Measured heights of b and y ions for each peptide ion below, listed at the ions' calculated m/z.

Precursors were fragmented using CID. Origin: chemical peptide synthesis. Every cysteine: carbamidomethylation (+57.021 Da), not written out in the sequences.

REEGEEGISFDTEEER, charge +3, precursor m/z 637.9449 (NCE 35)
286.151 10 b2
304.162 100 y2
332.151 30 y5^2
389.664 20 y6^2
394.164 110 b7^2
415.194 50 b3
433.204 210 y3
450.707 539 b8^2
463.199 170 y7^2
472.215 30 b4
494.223 779 b9^2
506.715 549 y8^2
562.247 230 y4
563.257 150 y9^2
567.757 370 b10^2
591.767 160 y10^2
601.258 120 b5
625.270 999 b11^2
656.289 70 y11^2
663.294 320 y5
675.794 320 b12^2
730.300 100 b6
740.315 370 b13^2
749.321 10 y13^2
778.321 679 y6
787.322 529 b7
804.837 240 b14^2
869.358 300 b15^2
900.406 490 b8
925.390 390 y7
987.438 170 b9
1012.422 539 y8
1134.506 20 b10
1249.533 20 b11

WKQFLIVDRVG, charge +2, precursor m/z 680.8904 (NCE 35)
315.182 180 b2
331.209 140 y3
443.240 240 b3
446.236 160 y4
515.790 10 b8^2
545.304 400 y5
587.851 200 y10^2
590.309 80 b4
593.840 310 b9^2
643.374 390 b10^2
658.388 599 y6
703.393 160 b5
771.472 330 y7
816.477 210 b6
915.545 110 b7
918.541 579 y8
1030.572 210 b8
1046.599 999 y9
1174.694 10 y10
1186.673 20 b9

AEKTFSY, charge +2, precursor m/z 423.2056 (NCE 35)
182.081 830 y1
201.087 254 b2
269.113 372 y2
289.153 102 b5^2
323.166 220 y5^2
329.182 68 b3
332.669 999 b6^2
387.687 85 y6^2
416.182 34 y3
430.230 17 b4
517.229 68 y4
577.298 203 b5
645.324 830 y5
664.330 711 b6
774.367 51 y6

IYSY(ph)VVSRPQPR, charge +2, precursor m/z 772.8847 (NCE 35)
272.172 190 y2
277.155 30 b2
364.187 30 b3
370.712 50 y6^2
400.230 40 y3
420.246 200 y7^2
469.780 270 y8^2
497.283 849 y4
573.273 60 b9^2
591.295 70 y9^2
607.216 60 b4
634.811 400 y10^2
637.302 90 b10^2
653.384 490 y5
685.829 90 b11^2
706.285 230 b5
716.343 490 y11^2
740.416 999 y6
805.353 60 b6
839.485 170 y7
892.385 30 b7
938.553 30 y8
1048.486 599 b8
1145.539 20 b9
1181.583 40 y9
1268.615 150 y10
1273.598 280 b10
1370.650 60 b11
1431.678 10 y11

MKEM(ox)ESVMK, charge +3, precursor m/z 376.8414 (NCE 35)
130.575 28 b2^2
147.113 70 y1
260.143 28 b2
278.153 70 y2
333.135 70 b5^2
370.669 183 y6^2
426.186 42 b7^2
435.191 56 y7^2
464.254 98 y4
491.706 28 b8^2
499.238 999 y8^2
593.296 28 y5
851.364 28 b7

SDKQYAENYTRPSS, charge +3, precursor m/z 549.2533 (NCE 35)
223.622 100 y4^2
274.145 50 y5^2
331.161 20 b3
347.164 40 b6^2
355.677 20 y6^2
411.685 60 b7^2
412.698 70 y7^2
446.236 999 y4
459.220 50 b4
468.707 170 b8^2
477.220 50 y8^2
512.738 50 y9^2
594.270 20 y10^2
600.762 410 b10^2
622.283 40 b5
658.299 10 y11^2
693.320 80 b6
710.347 110 y6
722.347 60 y12^2
822.363 90 b7
824.390 60 y7
936.406 50 b8
953.432 10 y8
1099.469 30 b9
1200.517 30 b10

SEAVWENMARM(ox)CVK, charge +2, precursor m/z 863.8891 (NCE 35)
288.119 200 b3
387.187 110 b4
406.212 60 y3
456.217 20 y7^2
553.247 110 y4
573.267 90 b5
577.759 60 y9^2
587.769 130 b10^2
661.287 100 b11^2
670.799 380 y10^2
702.309 120 b6
709.348 150 y5
720.333 190 y11^2
741.302 80 b12^2
755.852 999 y12^2
780.385 210 y6
790.836 60 b13^2
816.352 80 b7
820.373 220 y13^2
911.426 90 y7
947.393 110 b8
1018.430 50 b9
1025.469 310 y8
1154.511 240 y9
1174.531 290 b10
1321.566 60 b11
1340.591 200 y10
1481.597 60 b12
1510.696 10 y12
1580.665 190 b13

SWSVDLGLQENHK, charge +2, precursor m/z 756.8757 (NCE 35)
274.119 190 b2
284.172 50 y2
361.151 70 b3
398.215 100 y3
413.214 10 y7^2
460.219 20 b4
469.756 60 y8^2
527.257 250 y4
575.246 120 b5
576.804 180 y10^2
620.320 889 y11^2
655.316 250 y5
683.823 40 b12^2
688.330 60 b6
713.360 110 y12^2
745.352 40 b7
768.400 160 y6
825.421 999 y7
858.436 60 b8
938.505 579 y8
986.494 30 b9
1053.532 629 y9
1115.537 40 b10
1152.601 160 y10
1229.580 30 b11
1239.633 280 y11
1366.639 70 b12

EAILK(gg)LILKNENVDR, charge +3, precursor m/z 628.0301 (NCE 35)
201.087 20 b2
290.146 30 y2
314.171 30 b3
373.675 20 y6^2
389.214 50 y3
427.255 10 b4
494.265 260 y8^2
503.257 240 y4
504.826 50 b8^2
550.807 160 y9^2
568.874 20 b9^2
607.349 470 y10^2
632.300 100 y5
669.393 10 b5
690.417 90 b11^2
728.418 999 y11^2
746.343 290 y6
747.438 90 b12^2
782.477 10 b6
784.960 739 y12^2
796.972 20 b13^2
841.502 130 y13^2
854.486 20 b14^2
874.438 30 y7
895.561 20 b7
987.522 30 y8
1008.645 50 b8

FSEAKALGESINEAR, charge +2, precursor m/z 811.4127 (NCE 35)
235.108 10 b2
246.156 50 y2
364.150 40 b3
375.199 20 y3
435.187 140 b4
489.242 70 y4
563.282 80 b5
594.323 120 y11^2
602.326 70 y5
629.841 240 y12^2
634.320 250 b6
689.358 290 y6
694.362 60 y13^2
737.878 60 y14^2
747.404 360 b7
804.425 40 b8
818.400 100 y7
875.422 999 y8
933.468 120 b9
988.506 679 y9
1020.500 30 b10
1059.543 949 y10
1133.584 30 b11
1187.638 130 y11
1247.627 20 b12
1258.675 40 y12
1376.669 60 b13
1447.706 20 b14

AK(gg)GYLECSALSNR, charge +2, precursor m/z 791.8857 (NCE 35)
289.162 50 y2
314.182 140 b2
371.204 50 b3
376.194 290 y3
489.278 270 y4
534.267 150 b4
560.315 130 y5
604.292 30 b10^2
635.298 20 y11^2
647.351 519 b5
704.830 10 b12^2
756.367 200 y12^2
776.394 220 b6
807.378 460 y7
936.424 659 b7
1023.456 80 b8
1049.504 509 y9
1094.494 180 b9
1207.578 300 b10
1212.568 160 y10
1269.589 999 y11
1294.610 70 b11
1408.653 40 b12

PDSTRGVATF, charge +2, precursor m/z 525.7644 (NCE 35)
166.086 162 y1
213.087 206 b2
267.134 397 y2
300.119 44 b3
307.648 15 b6^2
338.171 88 y3
357.182 162 b7^2
392.701 279 b8^2
401.167 29 b4
419.725 15 y8^2
437.239 15 y4
443.225 970 b9^2
494.261 73 y5
557.268 147 b5
614.289 44 b6
650.362 59 y6
713.358 749 b7
751.410 73 y7
784.395 999 b8
838.442 514 y8
885.442 323 b9
953.469 220 y9

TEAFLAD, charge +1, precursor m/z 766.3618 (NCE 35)
231.098 22 b2
302.135 121 b3
318.166 22 y3
449.203 165 b4
465.234 99 y4
536.271 143 y5
562.287 670 b5
633.324 999 b6